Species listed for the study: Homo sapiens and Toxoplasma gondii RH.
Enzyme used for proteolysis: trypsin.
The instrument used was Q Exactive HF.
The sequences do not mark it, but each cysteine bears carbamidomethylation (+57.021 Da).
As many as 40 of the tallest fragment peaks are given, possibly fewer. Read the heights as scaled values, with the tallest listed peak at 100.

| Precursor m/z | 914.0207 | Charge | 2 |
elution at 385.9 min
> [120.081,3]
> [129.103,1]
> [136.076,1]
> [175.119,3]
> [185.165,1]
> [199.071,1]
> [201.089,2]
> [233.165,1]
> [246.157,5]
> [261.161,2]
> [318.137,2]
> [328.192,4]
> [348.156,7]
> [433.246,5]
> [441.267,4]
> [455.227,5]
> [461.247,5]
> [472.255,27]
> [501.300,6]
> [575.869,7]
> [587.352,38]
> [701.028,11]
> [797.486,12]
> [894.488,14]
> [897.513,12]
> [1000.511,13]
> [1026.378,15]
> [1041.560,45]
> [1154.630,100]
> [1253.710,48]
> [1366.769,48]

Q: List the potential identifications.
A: EAFLLVLEDVLLPEAR [very high, 99%]

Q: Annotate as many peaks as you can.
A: 175.119 (y1), 246.157 (y2), 472.255 (y4), 797.486 (y7), 1041.560 (y9), 1154.630 (y10), 1253.710 (y11), 1366.769 (y12), 201.089 (b2), 348.156 (b3), 461.247 (b4), 455.227 (y4-NH3), 894.488 (y8-H2O), 897.513 (b8-H2O), 433.246 (a4), 233.165 (FL-CO internal), 261.161 (FL internal), 120.081 (imm F)

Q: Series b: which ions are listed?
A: b2, b3 and b4.

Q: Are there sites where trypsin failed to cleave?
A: None were missed.

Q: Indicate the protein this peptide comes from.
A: MI domain-containing protein (BN1205_061300, A0A0F7V9X2, Toxoplasma gondii), residues 1175 to 1190 (other genes whose proteins hold it: 1).